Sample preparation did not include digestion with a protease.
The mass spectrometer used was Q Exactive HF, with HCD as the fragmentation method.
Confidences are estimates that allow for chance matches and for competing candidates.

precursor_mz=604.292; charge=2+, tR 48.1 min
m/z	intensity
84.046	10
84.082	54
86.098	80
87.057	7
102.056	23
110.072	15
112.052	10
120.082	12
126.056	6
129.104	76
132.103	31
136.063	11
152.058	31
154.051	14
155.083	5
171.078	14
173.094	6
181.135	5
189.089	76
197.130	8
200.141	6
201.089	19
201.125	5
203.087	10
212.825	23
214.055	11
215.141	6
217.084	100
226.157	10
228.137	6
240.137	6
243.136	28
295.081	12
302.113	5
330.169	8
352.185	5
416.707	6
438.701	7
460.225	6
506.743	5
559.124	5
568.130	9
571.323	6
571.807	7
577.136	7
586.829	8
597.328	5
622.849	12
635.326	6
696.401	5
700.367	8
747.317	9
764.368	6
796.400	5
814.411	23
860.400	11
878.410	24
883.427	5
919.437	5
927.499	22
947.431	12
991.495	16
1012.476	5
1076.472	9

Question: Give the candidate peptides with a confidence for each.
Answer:
* SELNERM[+15.9949]AEL, confident

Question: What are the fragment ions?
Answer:
b2	217.084
imm(L/I)	86.098
a2	189.089
y1	132.103
y2-H2O	243.136
y7	878.410
imm(E)	102.056
y7-CH4SO	814.411
y8-CH4SO	927.499
internal AE	201.089
y8	991.495
b8	947.431
y7-H2O	860.400
imm(E-H2O)	84.046
b9	1076.472
b3	330.169
y6-CH4SO	700.367
b7(2+)	438.701
imm(N)	87.057
y5-CH4SO	571.323
y6	764.368
internal LN	228.137
internal LN-CO	200.141
y5	635.326
internal AE-CO	173.094
b8-CH4SO	883.427
a8	919.437
b9-CH4SO	1012.476

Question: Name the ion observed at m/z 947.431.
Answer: mz=947.431; ion=b8; description=the first 8 residues (SELNERMA), charge 1+

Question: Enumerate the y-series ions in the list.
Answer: y1, y5, y6, y7 and y8.

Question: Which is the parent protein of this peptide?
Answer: Serine/threonine-protein kinase MRCK beta (CDC42BPB, Q9Y5S2), residues 578 to 587.